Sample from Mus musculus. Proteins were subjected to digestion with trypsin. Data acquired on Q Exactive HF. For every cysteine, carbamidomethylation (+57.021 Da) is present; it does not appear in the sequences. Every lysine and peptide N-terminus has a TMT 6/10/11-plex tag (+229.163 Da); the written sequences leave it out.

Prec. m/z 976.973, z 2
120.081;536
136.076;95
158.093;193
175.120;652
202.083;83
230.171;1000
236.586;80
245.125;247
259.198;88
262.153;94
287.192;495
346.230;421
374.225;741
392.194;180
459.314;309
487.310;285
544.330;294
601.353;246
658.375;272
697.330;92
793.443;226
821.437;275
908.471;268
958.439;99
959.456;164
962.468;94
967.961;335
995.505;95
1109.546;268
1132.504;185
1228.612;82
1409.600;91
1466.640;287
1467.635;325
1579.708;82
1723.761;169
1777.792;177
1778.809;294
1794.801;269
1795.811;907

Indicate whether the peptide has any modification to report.
No, there is none to report.

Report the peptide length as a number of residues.
It contains 19 residues.

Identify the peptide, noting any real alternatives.
GSLGGGYSSGGFSGGSFSR
Assignment confidence: high, 99%
Next best: none

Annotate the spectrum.
y1 (175.120) | y2 (262.153) | y7 (697.330) | y10 (958.439) | y12 (1132.504) | y15 (1409.600) | y16 (1466.640) | y17 (1579.708) | b1 (287.192) | b2 (374.225) | b3 (487.310) | b4 (544.330) | b5 (601.353) | b6 (658.375) | b7 (821.437) | b8 (908.471) | b9 (995.505) | b11 (1109.546) | b18 (1778.809) | y1-NH3 (158.093) | y2-NH3 (245.125) | y3-NH3 (392.194) | a1 (259.198) | a2 (346.230) | a3 (459.314) | a7 (793.443) | parent-H2O^2+ (967.961) | internal-SGG (202.083) | immonium F (120.081) | immonium Y (136.076) | cleaved tag (230.171) | y16 isotope (1467.635)

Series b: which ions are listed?
b1, b2, b3, b4, b5, b6, b7, b8, b9, b11 and b18.

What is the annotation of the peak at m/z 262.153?
m/z 262.153 represents y2, namely the last 2 residues (SR), charge 1+.